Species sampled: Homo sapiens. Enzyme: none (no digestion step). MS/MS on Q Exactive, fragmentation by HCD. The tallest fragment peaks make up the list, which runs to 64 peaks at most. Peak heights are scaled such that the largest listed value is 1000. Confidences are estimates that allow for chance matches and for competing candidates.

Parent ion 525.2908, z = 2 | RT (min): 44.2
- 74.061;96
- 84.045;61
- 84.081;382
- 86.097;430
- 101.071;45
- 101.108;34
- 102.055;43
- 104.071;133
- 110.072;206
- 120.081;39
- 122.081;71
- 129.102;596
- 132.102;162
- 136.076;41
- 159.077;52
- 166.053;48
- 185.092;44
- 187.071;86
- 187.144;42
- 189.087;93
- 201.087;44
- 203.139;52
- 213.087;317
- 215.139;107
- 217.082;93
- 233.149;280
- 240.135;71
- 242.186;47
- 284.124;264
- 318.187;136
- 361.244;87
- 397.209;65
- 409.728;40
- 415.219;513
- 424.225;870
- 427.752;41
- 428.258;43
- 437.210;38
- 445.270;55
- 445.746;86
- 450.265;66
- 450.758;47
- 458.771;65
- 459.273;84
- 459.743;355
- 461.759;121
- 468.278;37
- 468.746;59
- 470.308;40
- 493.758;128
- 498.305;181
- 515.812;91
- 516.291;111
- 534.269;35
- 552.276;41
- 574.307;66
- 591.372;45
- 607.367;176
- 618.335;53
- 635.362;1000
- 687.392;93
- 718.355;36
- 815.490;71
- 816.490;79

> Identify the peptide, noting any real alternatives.
RELVHPDAL
Estimated probability: 98%
Other candidates: nothing close

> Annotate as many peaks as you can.
ion	m/z
immonium E-H2O	84.05
immonium L/I	86.10
immonium E	102.06
immonium H	110.07
y1	132.10
int DA-CO	159.08
int PD-CO	185.09
int DA	187.07
y2	203.14
int PD	213.09
int PDA	284.12
b5^2	318.19
y4-H2O	397.21
y4	415.22
b7^2	424.23
b8^2	459.74
a4	470.31
b4	498.31
y5-H2O	534.27
y5	552.28
a5	607.37
b5-NH3	618.34
b5	635.36

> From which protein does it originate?
Cyclin-dependent kinase 4 inhibitor D (CDKN2D, P55273), residues 30 to 38.

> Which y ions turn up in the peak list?
y1, y2, y4 and y5.

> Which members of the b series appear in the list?
b4, b5, b7 and b8.